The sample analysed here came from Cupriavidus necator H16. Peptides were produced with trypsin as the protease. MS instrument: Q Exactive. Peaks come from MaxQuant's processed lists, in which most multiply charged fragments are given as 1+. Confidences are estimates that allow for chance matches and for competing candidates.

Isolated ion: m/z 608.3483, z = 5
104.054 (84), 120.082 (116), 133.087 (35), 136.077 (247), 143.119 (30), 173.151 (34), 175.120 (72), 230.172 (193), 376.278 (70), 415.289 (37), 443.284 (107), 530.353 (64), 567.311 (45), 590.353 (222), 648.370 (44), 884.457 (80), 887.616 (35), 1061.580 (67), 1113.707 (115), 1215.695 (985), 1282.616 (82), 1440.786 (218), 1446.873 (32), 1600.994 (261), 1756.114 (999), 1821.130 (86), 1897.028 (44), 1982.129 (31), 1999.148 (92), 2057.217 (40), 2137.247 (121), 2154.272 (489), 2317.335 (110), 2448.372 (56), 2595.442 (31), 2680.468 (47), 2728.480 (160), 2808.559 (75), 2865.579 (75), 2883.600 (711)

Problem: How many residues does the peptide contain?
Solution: 18 residues.

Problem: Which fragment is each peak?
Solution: 376.278 y1, 530.353 y3, 887.616 y4, 1113.707 y6, 1756.114 y9, 2057.217 y11, 2154.272 y12, 2317.335 y13, 2448.372 y14, 2595.442 y15, 443.284 b3, 590.353 b4, 884.457 b6, 1282.616 b9, 2137.247 y12-NH3, 1215.695 y14-H2O++, 415.289 a3, 104.054 imm(M), 120.082 imm(F), 136.077 imm(Y), 230.172 whole tag

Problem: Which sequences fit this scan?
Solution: (+229.16)-GGVFMYPWDK(+229.16)REPEK(+229.16)PGK(+229.16), probability 99%

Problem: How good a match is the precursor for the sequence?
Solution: The m/z should be 608.3479 in theory, so the error is +0.7 ppm.

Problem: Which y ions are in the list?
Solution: y1, y3, y4, y6, y9, y11, y12, y13, y14 and y15.

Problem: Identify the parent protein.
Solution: Fructose-1,6-bisphosphatase class 1 1 (fbp1, Q0KCY0), residues 257 to 274.

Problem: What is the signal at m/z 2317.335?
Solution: Ion y13 is the peak at m/z 2317.335: the last 13 residues (YPWDKREPEKPGK), charge 1+.